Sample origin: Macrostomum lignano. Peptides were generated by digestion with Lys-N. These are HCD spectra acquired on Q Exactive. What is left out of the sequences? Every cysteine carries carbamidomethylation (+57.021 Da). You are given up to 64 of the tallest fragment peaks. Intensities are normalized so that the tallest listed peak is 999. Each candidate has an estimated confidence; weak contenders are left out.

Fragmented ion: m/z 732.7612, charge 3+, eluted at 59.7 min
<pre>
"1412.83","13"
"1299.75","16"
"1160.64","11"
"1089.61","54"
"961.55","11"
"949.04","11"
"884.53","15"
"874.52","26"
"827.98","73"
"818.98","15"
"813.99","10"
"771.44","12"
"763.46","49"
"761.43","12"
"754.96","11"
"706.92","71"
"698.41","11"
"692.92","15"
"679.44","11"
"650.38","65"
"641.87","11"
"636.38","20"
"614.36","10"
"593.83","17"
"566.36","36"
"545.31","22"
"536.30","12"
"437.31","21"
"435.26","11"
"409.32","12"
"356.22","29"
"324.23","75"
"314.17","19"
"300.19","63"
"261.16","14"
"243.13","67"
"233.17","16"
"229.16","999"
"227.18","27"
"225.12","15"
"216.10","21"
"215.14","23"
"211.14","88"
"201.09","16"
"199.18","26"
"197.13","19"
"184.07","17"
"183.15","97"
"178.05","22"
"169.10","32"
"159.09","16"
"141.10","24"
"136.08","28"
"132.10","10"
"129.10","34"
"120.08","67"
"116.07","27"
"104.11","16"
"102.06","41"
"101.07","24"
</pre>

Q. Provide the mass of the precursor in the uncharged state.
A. Taking the proton mass 1.00728 off the m/z and then multiplying by 3 gives 2195.262 Da.

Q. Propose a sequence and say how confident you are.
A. {"KSREIFLSQPILLELEAPL": 0.99}

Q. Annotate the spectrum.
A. 101.07 [immonium Q] | 102.06 [immonium E] | 120.08 [immonium F] | 132.10 [y1] | 141.10 [internal-AP-CO] | 169.10 [internal-AP] | 199.18 [internal-IL-CO] | 201.09 [internal-EA] | 211.14 [y2-H2O] | 215.14 [internal-EI-CO] | 216.10 [internal-SQ] | 225.12 [internal-EI-H2O] | 227.18 [internal-IL] | 229.16 [y2] | 233.17 [internal-IF-CO] | 243.13 [internal-EI] | 261.16 [internal-IF] | 300.19 [y3] | 314.17 [internal-LEA] | 324.23 [internal-PIL] | 356.22 [internal-LLE] | 437.31 [internal-PILL] | 536.30 [b9-H2O²⁺] | 545.31 [b9²⁺] | 566.36 [internal-PILLE] | 593.83 [b10²⁺] | 614.36 [b5] | 641.87 [b11-NH3²⁺] | 650.38 [b11²⁺] | 679.44 [internal-PILLEL] | 706.92 [b12²⁺] | 761.43 [b6] | 763.46 [b13²⁺] | 818.98 [b14-H2O²⁺] | 827.98 [b14²⁺] | 874.52 [b7] | 884.53 [b15²⁺] | 949.04 [b16²⁺] | 961.55 [b8] | 1089.61 [b9] | 1299.75 [b11] | 1412.83 [b12]